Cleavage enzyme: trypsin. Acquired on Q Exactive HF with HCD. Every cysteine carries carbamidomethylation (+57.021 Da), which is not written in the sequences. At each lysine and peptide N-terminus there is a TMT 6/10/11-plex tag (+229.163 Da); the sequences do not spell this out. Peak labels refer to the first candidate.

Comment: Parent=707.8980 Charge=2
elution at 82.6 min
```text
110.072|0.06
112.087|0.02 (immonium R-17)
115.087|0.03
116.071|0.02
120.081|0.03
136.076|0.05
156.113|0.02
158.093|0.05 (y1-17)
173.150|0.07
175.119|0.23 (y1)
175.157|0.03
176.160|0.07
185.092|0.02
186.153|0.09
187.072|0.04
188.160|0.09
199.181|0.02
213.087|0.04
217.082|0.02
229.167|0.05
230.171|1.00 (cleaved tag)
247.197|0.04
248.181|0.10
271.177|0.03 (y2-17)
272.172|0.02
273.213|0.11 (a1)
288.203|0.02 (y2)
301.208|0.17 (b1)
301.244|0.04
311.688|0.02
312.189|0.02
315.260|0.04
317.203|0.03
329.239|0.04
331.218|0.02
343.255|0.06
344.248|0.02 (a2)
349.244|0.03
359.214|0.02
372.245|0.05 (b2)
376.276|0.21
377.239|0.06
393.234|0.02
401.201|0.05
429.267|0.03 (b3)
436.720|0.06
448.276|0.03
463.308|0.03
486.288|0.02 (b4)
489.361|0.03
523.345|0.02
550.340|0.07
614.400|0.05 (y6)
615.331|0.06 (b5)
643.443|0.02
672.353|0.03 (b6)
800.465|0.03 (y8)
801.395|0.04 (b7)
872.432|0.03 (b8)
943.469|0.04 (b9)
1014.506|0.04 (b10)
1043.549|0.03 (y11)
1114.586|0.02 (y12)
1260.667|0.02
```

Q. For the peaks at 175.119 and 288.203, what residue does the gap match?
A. The distance between the peaks is 113.084, which fits the residue mass of leucine or isoleucine (L/I), 113.084.

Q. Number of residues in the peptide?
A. The peptide is 13 residues long.

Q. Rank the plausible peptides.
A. AAGGEGEAAALIR [near certain]